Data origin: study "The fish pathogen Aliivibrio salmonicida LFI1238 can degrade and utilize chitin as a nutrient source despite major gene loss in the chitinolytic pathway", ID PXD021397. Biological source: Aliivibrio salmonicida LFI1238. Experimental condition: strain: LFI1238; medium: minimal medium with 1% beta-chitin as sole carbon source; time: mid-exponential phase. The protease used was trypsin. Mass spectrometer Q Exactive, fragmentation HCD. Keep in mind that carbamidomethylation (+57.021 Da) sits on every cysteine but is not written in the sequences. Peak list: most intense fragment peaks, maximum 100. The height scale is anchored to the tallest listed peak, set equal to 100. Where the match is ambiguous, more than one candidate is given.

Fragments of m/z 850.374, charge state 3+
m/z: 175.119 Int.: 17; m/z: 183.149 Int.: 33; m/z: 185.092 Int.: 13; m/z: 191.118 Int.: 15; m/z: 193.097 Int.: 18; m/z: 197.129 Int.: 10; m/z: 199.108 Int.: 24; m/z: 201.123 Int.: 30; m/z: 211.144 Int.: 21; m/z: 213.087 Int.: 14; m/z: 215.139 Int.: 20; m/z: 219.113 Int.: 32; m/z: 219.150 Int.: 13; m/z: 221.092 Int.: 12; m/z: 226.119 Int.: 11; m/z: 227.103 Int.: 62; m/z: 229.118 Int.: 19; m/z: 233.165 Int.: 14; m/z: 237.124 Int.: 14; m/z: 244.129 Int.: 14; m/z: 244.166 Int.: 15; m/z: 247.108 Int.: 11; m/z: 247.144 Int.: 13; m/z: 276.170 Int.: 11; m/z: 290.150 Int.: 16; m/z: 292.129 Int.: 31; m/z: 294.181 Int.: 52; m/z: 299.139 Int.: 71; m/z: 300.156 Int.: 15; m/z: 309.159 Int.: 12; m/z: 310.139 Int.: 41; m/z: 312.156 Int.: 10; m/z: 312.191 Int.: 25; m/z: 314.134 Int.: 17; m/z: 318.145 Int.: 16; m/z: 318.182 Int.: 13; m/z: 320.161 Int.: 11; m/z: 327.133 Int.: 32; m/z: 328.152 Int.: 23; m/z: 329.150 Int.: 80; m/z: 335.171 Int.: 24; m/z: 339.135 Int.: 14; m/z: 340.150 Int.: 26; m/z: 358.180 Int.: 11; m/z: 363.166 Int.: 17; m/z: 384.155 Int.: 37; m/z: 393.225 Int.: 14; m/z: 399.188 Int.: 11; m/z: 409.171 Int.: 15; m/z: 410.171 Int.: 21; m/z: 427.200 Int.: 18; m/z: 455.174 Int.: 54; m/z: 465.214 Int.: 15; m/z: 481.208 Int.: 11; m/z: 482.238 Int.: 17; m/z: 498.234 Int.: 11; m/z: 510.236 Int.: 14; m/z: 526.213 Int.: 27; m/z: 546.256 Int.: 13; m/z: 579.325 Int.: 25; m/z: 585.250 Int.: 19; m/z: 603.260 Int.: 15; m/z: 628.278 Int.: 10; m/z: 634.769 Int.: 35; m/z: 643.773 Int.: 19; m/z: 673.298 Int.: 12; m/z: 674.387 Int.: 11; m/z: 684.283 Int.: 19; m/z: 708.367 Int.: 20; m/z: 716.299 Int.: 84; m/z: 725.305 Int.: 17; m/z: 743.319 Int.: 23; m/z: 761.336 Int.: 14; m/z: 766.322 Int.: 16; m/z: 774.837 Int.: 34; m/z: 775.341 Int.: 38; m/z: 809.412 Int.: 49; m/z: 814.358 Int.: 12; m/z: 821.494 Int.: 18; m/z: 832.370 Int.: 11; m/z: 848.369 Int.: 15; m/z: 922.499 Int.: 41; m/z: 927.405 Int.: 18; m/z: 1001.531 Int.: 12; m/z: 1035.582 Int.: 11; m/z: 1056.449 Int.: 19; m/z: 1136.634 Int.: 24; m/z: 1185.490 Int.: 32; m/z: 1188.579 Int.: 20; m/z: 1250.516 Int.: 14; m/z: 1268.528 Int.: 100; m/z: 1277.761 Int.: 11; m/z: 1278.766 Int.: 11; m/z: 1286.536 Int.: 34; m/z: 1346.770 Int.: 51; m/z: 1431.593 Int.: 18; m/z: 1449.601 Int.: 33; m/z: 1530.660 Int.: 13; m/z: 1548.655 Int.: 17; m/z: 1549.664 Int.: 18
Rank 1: (pyro)-QDLDAGTKDEETYVFAAGYYYF (prob. 99%)
Intensity explained: 38% | Protein: Outer membrane protein (VSAL_I1132, B6EJ86) | Neutral mass: 2548.100 Da | Order taken from the database: Q1-L3, G6-T7, K8-D9, A16-Y20, Y21-F22
Identified fragments:
  290.150 int FAA
  292.129 int AGY
  300.156 int LDA
  312.156 a3
  318.182 int VFA
  329.150 y2
  340.150 b3
  363.166 int AAGY
  384.155 int GYY
  455.174 b4
  526.213 b5
  634.769 b12-H2O^2+
  643.773 b12^2+
  684.283 b7
  716.299 b13-H2O^2+
  725.305 b13^2+
  766.322 b14-NH3^2+
  774.837 b14^2+
  775.341 b14^2+ M+1
  848.369 b15^2+
  927.405 b9
  1056.449 b10
  1185.490 b11
  1268.528 b12-H2O
  1286.536 b12
  1431.593 b13-H2O
  1449.601 b13
  1530.660 b14-H2O